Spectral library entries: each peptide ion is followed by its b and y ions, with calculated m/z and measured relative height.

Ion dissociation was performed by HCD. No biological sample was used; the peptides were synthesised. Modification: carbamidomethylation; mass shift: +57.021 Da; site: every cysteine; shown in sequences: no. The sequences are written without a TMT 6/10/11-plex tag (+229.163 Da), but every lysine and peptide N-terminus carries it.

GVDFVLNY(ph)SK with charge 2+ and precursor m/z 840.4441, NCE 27
287.192	70	b1
376.276	320	y1
386.260	190	b2
463.308	110	y2
501.287	999	b3
648.355	190	b4
706.337	90	y3
747.424	390	b5
820.380	190	y4
860.508	220	b6
933.464	360	y5
974.551	80	b7
1032.533	110	y6
1179.601	509	y7
1217.581	50	b8
1294.628	120	y8
1304.613	30	b9

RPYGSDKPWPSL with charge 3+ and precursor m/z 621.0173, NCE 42
132.102	120	y1
193.639	50	b1++
219.134	260	y2
316.187	549	y3
352.208	20	b4++
386.271	310	b1
395.724	30	b5++
453.238	999	b6++
502.266	50	y4
599.319	20	y5
631.867	370	b7++
646.387	20	b3
680.393	150	b8++
773.433	170	b9++
790.441	30	b5
905.468	509	b6
956.577	40	y6

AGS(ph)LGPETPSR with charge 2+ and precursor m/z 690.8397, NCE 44
175.119	999	y1
262.151	70	y2
301.207	619	b1
358.229	519	b2
359.204	649	y3
460.251	749	y4
525.227	10	b3
589.294	30	y5
686.347	140	y6
695.333	100	b5
743.368	190	y7
856.452	130	y8

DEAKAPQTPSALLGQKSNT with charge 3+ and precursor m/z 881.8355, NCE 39
345.197	919	b1
451.771	849	b4++
474.240	669	b2
487.290	999	b5++
535.816	200	b6++
545.277	410	b3
599.845	929	b7++
650.369	420	b8++
678.398	270	y4
698.895	30	b9++
742.411	240	b10++
777.930	170	b11++
787.441	40	y13++
806.457	90	y5
834.472	110	b12++
863.478	490	y6
891.014	20	b13++
902.535	400	b4
973.572	270	b5
976.562	220	y7
1089.646	100	y8
1160.684	60	y9
1198.683	90	b7
1247.716	40	y10
1299.731	50	b8
1344.768	160	y11
1445.816	20	y12
1670.927	20	y14